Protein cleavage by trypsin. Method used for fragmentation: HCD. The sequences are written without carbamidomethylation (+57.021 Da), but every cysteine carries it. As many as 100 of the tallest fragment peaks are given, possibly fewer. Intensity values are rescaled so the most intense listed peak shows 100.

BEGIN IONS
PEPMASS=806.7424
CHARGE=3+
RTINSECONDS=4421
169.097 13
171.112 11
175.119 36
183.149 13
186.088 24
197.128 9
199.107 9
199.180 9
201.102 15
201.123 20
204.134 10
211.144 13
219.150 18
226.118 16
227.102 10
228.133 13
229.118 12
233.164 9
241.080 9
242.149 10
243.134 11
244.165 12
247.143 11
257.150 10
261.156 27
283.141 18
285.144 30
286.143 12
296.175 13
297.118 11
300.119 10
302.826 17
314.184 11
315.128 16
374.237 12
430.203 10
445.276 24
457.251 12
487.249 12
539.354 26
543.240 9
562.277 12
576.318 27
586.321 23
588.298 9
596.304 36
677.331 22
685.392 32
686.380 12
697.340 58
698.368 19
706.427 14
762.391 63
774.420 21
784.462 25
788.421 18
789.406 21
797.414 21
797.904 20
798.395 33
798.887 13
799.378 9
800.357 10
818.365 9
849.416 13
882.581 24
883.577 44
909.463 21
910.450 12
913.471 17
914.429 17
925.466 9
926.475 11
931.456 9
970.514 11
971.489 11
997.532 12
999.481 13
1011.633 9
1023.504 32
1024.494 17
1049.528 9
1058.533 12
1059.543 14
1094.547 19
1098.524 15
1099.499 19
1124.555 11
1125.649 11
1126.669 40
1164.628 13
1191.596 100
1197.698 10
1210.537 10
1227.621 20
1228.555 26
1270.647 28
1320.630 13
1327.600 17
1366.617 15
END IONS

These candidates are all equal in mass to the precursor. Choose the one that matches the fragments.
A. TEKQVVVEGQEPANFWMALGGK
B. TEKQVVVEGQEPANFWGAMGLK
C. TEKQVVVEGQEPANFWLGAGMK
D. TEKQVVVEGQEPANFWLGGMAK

A: TEKQVVVEGQEPANFWMALGGK. Series b and y, matched ions: 20 for A, 16 for B, 16 for C and 16 for D.

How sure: 99%
Peak labels:
204.134  y2
261.156  y3
374.237  y4
445.276  y5
576.318  y6
762.391  y7
909.463  y8
1023.504  y9
1094.547  y10
1191.596  y11
596.304  y11^2+
1320.630  y12
487.249  b4
586.321  b5
685.392  b6
784.462  b7
457.251  b8^2+
970.514  b9
1227.621  b11
698.368  b13^2+
228.133  int(LGG)
242.149  int(ALG)
283.141  int(PAN)
297.118  int(EGQ-H2O)
315.128  int(EGQ)